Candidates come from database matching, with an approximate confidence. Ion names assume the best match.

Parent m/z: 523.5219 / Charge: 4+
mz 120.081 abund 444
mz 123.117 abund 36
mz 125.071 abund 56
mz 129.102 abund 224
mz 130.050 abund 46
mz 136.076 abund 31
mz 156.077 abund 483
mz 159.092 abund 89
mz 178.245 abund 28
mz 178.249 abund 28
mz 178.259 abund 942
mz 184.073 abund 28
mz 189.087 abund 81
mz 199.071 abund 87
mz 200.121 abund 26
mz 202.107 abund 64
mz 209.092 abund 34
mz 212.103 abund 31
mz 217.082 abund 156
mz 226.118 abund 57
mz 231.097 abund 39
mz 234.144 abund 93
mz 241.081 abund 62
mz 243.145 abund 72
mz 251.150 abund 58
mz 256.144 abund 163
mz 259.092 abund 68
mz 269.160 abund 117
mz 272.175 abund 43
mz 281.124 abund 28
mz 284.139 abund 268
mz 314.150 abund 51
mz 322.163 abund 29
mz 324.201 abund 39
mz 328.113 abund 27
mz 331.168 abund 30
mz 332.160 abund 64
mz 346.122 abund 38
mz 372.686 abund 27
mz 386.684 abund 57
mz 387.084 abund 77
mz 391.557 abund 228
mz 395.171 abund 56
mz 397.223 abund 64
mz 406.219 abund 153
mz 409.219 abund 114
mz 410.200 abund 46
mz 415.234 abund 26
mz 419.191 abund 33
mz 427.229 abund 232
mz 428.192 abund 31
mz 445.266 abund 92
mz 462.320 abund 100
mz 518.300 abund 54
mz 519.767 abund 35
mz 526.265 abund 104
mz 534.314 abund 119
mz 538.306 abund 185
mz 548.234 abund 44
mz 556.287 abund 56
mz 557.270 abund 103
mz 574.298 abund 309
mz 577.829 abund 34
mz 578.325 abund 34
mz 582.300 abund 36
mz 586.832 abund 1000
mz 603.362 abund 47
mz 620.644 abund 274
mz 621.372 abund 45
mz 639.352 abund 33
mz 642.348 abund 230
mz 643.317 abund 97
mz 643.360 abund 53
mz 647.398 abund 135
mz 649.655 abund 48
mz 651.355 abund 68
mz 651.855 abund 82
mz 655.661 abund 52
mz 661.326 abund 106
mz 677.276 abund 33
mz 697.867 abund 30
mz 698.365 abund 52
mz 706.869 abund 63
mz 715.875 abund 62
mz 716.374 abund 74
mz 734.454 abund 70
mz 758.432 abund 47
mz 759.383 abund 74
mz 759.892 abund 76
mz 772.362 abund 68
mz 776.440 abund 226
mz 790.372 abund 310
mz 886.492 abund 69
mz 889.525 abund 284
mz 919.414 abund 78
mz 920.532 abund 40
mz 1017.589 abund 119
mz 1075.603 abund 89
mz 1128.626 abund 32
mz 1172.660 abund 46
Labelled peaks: y1 (156.077), y2 (269.160), y3 (406.219), y3+++ (136.076), y4 (534.314), y5 (647.398), y5++ (324.201), y6 (776.440), y7 (889.525), y7++ (445.266), y8 (1075.603), y8++ (538.306), y9 (1172.660), y9++ (586.832), y9+++ (391.557), y10++ (651.355), y11++ (715.875), y12++ (759.383), b2 (243.145), b4 (427.229), b5 (574.298), b6 (661.326), b6++ (331.168), b7 (790.372), b8 (919.414), y2-H2O (251.150), y6-H2O (758.432), y9-H2O++ (577.829), y10-H2O++ (642.348), y11-H2O++ (706.869), b2-NH3 (226.118), b4-H2O (409.219), b4-NH3 (410.200), b5-H2O (556.287), b5-NH3 (557.270), b6-H2O (643.317), b6-H2O++ (322.163), b7-H2O (772.362), b7-H2O++ (386.684), internal SE-CO (189.087), internal SE-H2O (199.071), internal NP (212.103), internal SE (217.082), internal EE-CO (231.097), internal EE-H2O (241.081), internal PW-CO (256.144), internal EE (259.092), internal PW (284.139), internal PSF-H2O (314.150), internal SEE-H2O (328.113), internal PSF (332.160), internal SEE (346.122), internal PWL (397.223), internal PSFS (419.191), internal EPWL (526.265), internal PSFSE (548.234), internal PWLEI (639.352), internal PSFSEE (677.276), immonium F (120.081), immonium W (159.092), y10++ 13C (651.855), y11++ 13C (716.374)
Proposed sequence: KNPSFSEEPWLEIKHLH
Probability: 99%
Other possibilities: none
Mods: none | Chemical formula: C97H143N25O27 | Calculated monoisotopic mass: 2090.0585 Da | Intensity explained: 71% | Cleavages seen: 14 of 16 | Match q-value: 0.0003 | Organism: Homo sapiens

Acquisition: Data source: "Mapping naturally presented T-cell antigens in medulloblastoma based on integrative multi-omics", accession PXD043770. Biological source: Homo sapiens. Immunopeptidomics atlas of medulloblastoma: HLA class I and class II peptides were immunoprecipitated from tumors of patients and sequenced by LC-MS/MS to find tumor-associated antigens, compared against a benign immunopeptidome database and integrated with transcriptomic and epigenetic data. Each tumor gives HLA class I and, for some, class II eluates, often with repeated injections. Experimental condition: material: brain tumor tissue; clinical group: medulloblastoma; extract: HLA class II immunoprecipitation (Tü39 and L243). No protease was added before measurement. The instrument was Orbitrap Fusion Lumos, and the fragmentation method was HCD.